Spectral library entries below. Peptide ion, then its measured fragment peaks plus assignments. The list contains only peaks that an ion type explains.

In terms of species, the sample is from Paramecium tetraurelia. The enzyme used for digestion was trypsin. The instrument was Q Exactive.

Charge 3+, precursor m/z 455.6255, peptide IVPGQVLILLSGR
185.165 75 a2
213.162 31 b2
319.173 43 y3
432.258 71 y4
467.298 11 a5
478.263 10 b5-NH3
495.294 50 b5
545.342 100 y5
658.422 68 y6
771.509 51 y7
870.574 26 y8
Confidence: 0.99

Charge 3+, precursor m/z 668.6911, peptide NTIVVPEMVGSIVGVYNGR
104.054 7 imm. M
136.077 7 imm. Y
175.120 6 y1
188.104 12 a2
198.088 12 b2-H2O
201.124 6 SI internal
213.161 5 IV internal
216.099 19 b2
227.103 14 PE internal
301.190 6 a3
311.172 14 b3-H2O
329.185 20 b3
346.184 6 y3
410.239 5 b4-H2O
428.244 25 b4
457.212 9 VPEM internal
514.231 7 PEMVG internal
608.315 16 y5
665.336 100 y6
764.405 75 y7
866.442 7 b8-H2O
877.481 7 y8
884.443 10 b8
964.507 10 y9
1021.543 35 y10
1120.599 10 y11
Confidence: 0.99